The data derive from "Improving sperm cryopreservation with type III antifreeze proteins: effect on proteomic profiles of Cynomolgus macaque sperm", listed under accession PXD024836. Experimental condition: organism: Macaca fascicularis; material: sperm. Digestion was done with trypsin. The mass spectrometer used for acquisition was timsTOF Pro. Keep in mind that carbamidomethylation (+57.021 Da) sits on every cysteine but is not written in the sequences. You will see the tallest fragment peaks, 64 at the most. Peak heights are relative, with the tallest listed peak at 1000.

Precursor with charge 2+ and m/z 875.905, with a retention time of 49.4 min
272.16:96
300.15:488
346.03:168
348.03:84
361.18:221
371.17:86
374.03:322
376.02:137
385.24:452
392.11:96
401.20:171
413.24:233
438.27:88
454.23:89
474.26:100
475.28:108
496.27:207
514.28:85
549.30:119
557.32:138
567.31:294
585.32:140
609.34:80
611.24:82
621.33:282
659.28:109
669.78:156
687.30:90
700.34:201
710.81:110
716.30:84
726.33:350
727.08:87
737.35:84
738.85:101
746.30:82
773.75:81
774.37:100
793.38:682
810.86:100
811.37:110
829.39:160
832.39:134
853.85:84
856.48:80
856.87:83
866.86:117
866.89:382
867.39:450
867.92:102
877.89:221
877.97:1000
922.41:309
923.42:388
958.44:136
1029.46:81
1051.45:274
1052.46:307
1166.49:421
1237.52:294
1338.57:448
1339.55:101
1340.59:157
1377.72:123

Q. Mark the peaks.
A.
361.18	y3
474.26	y4
621.33	y5
793.38	y7
922.41	y8
1051.45	y9
1166.49	y10
1237.52	y11
1338.57	y12
669.78	y12 2+
726.33	y13 2+
300.15	b3
413.24	b4
514.28	b5
585.32	b6
700.34	b7
829.39	b8
958.44	b9
774.37	y14-NH3 2+
496.27	b5-H2O
567.31	b6-H2O
811.37	b8-H2O
272.16	a3
385.24	a4
557.32	a6
866.89	parent-H2O 2+
867.39	parent-NH3 2+
401.20	ITAD internal
1052.46	y9 iso1

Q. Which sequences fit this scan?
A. EGLITADEEGDFIDAR, secure

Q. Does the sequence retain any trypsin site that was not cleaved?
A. None were missed.

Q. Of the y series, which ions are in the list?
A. y3, y4, y5, y7, y8, y9, y10, y11, y12 and y13.

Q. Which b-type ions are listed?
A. b3, b4, b5, b6, b7, b8 and b9.